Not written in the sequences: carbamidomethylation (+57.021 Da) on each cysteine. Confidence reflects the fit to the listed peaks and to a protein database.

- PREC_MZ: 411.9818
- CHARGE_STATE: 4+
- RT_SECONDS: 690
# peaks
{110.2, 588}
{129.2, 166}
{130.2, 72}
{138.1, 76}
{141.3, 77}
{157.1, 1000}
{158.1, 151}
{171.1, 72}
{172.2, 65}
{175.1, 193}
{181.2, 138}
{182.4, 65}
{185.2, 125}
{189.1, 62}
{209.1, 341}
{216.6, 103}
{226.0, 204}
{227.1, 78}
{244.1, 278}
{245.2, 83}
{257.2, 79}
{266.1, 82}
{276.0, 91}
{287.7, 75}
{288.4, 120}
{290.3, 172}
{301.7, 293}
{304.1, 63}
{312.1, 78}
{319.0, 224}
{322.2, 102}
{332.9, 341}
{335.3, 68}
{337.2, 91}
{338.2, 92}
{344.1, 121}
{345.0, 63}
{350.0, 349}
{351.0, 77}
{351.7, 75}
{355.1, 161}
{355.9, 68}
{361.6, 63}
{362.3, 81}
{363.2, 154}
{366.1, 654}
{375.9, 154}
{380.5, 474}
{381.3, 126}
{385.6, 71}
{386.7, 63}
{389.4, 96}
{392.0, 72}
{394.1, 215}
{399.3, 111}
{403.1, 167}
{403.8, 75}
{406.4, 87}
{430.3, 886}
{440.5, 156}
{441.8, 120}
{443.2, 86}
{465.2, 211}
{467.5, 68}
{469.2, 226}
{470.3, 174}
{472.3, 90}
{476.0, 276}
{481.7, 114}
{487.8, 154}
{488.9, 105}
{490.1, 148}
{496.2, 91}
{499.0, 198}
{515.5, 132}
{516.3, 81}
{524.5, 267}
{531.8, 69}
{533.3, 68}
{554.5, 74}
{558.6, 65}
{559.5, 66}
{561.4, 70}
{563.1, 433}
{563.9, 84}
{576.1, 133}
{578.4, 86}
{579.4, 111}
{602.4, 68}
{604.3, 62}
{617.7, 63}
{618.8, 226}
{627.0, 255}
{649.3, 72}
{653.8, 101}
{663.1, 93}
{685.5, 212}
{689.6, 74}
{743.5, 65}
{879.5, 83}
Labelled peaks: 175.1 (y1) | 430.3 (y8++) | 499.0 (y9++) | 332.9 (y9+++) | 563.1 (y11++) | 627.0 (y12++) | 185.2 (b2) | 322.2 (b3) | 578.4 (b6) | 649.3 (b7) | 443.2 (b9++) | 472.3 (y4-NH3) | 304.1 (b3-H2O) | 157.1 (a2 or y1-H2O) | 110.2 (immonium H)
Rank 1: ALHAQGAHVALSGTRR 0.99
Formula: C69H117N27O20; Calculated mass: 1643.8968 Da; Share of listed intensity explained: 29%; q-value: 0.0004; Source protein: 3-oxoacyl-[acyl-carrier-protein] reductase (fabG, A0A1P8QKX0); Order taken from the database: A1-L2, A10-R15

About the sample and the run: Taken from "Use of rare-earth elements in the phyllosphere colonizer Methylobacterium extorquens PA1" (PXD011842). The sample was prepared from Methylorubrum extorquens PA1. Sample details: strain: PA1; material: bacterial cells. Peptides were produced with trypsin as the protease. Spectra from Orbitrap Fusion, fragmentation method HCD. Fragments were measured at unit resolution, so match them within 0.5 m/z.